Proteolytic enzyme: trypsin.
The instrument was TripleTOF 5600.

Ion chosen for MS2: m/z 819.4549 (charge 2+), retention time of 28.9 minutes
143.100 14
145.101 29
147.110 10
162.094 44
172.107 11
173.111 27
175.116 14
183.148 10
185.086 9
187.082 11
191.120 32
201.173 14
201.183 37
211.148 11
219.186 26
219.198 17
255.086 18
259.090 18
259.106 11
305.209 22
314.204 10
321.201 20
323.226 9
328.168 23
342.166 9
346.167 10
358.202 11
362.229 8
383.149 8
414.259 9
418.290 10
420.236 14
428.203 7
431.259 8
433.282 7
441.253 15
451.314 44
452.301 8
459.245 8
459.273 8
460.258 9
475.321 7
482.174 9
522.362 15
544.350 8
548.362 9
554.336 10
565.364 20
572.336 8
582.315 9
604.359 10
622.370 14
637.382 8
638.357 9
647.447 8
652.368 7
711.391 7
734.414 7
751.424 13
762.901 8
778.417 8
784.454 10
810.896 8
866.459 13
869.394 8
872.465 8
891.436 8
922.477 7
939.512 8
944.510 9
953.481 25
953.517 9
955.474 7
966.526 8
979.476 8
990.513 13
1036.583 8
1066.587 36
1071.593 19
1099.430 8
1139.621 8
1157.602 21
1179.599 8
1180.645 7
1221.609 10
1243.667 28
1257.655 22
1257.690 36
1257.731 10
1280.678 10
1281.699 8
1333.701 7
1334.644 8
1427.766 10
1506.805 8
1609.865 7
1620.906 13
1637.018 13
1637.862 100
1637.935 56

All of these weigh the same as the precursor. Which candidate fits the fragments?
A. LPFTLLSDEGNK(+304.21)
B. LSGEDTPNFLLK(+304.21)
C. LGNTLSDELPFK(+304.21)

Select A (LPFTLLSDEGNK(+304.21)). b and y ions matched to peaks: 11 for A, 2 for B and 4 for C.

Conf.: 0.99
Identified fragments: y1 +K(+304.21) 451.314 | y2 +N 565.364 | y4 +EG 751.424 | y5 +D 866.459 | y6 +S 953.481 | y7 +L 1066.587 | y9 +TL 1280.678 | y10 +F 1427.766 | y11++ +P 762.901 | b2 +LP 211.148 | b5 +FTL 572.336 | y11-H2O 1506.805 | b4-H2O 441.253 | b5-H2O 554.336 | a2 183.148 | a5 544.350